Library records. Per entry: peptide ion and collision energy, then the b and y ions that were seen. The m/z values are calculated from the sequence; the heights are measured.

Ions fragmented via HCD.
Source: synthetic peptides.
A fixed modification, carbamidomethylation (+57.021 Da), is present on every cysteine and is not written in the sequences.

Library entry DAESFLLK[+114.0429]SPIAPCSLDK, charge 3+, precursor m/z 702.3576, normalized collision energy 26
147.11 50 y1
187.07 300 b2
316.11 230 b3
360.17 220 y6^2
395.69 120 y7^2
403.15 140 b4
500.76 440 y9^2
509.76 30 b8^2
544.28 240 y10^2
550.21 100 b5
553.28 50 b9^2
601.81 70 b10^2
622.29 50 y5
658.35 50 b11^2
663.30 260 b6
665.35 340 y11^2
693.87 80 b12^2
719.34 999 y6
721.89 300 y12^2
776.38 180 b7
778.43 320 y13^2
790.38 599 y7
822.41 120 b14^2
851.96 140 y14^2
895.48 260 y15^2
903.46 190 y8
960.00 150 y16^2
1000.51 709 y9
1018.52 140 b8
1087.55 440 y10
1105.55 90 b9
1329.68 40 y11
1386.73 30 b12

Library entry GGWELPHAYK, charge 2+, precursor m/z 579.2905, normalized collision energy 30
115.05 20 b2
147.11 120 y1
301.13 330 b3
308.17 10 y5^2
310.18 110 y2
381.21 190 y3
430.17 250 b4
518.27 150 y4
522.27 120 y8^2
543.26 70 b5
550.78 50 y9^2
615.32 999 y5
728.41 380 y6
777.37 30 b7
848.40 60 b8
857.45 470 y7
1011.47 40 b9

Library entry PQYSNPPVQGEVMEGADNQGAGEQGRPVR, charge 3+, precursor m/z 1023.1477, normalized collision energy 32
175.12 49 y1
226.12 469 b2
356.71 12 y6^2
371.24 49 y3
389.18 160 b3
476.21 86 b4
590.26 123 b5
634.83 123 y12^2
687.31 37 b6
712.42 25 y6
756.37 62 y15^2
820.89 12 y16^2
886.41 25 y17^2
935.94 37 y18^2
1000.47 12 y19^2
1011.49 37 b9
1028.98 123 y20^2
1093.01 74 y21^2
1142.54 25 y22^2
1191.07 284 y23^2
1239.59 999 y24^2
1268.65 111 y12
1296.62 136 b12
1340.13 185 y26^2
1421.66 234 y27^2
1511.73 25 y15

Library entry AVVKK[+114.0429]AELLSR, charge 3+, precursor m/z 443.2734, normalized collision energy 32
171.11 490 b2
175.12 180 y1
262.15 320 y2
270.18 50 b3
375.24 679 y3
465.77 80 y7^2
488.32 749 y4
529.82 739 y8^2
579.35 999 y9^2
617.36 519 y5
628.89 100 y10^2
640.41 30 b5
688.40 809 y6
711.45 30 b6
840.49 40 b7
930.54 689 y7
1058.63 90 y8

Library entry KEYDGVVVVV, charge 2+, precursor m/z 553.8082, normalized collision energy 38
118.09 260 y1
217.15 410 y2
258.14 90 b2
421.21 90 b3
536.24 210 b4
593.26 120 b5
692.33 859 b6
791.39 999 b7
849.47 90 y8
890.46 300 b8

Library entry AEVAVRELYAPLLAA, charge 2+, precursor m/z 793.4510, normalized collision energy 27
161.09 70 y2
201.09 40 b2
274.18 120 y3
300.16 40 b3
371.19 30 b4
434.75 20 b8^2
470.26 20 b5
484.31 380 y5
516.28 80 b9^2
551.80 390 b10^2
555.35 120 y6
600.32 609 b11^2
626.36 20 b6
656.87 260 b12^2
713.41 130 b13^2
748.93 60 b14^2
755.40 20 b7
868.49 130 b8
1031.55 310 b9
1102.59 999 b10
1116.64 10 y10
1215.71 10 y11
1286.75 10 y12
1312.73 350 b12
1425.81 50 b13

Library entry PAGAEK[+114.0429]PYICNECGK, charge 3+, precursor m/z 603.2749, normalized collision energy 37
147.11 90 y1
169.10 370 b2
204.13 230 y2
226.12 320 b3
297.16 390 b4
334.67 20 b6^2
364.16 669 y3
383.20 30 b7^2
426.20 360 b5
464.73 30 b8^2
493.21 240 y4
570.74 60 y9^2
607.25 380 y5
668.34 240 b6
691.81 30 y10^2
767.28 999 y6
880.37 519 y7
928.45 70 b8
1043.43 250 y8
1140.48 699 y9
1382.62 20 y10

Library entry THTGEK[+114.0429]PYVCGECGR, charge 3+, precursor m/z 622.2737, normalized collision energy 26
175.12 20 y1
232.14 30 y2
239.11 450 b2
340.16 90 b3
369.64 130 y6^2
384.69 90 b6^2
392.17 70 y3
419.17 70 y7^2
433.21 50 b7^2
514.74 260 b8^2
526.23 80 b5
549.23 260 y9^2
564.28 390 b9^2
578.24 430 y5
644.29 140 b10^2
670.30 120 y10^2
737.33 40 b12^2
738.27 999 y6
763.33 110 y12^2
768.36 220 b6
813.85 380 y13^2
837.33 360 y7
1000.40 70 y8
1028.48 70 b8
1097.45 400 y9
1127.55 70 b9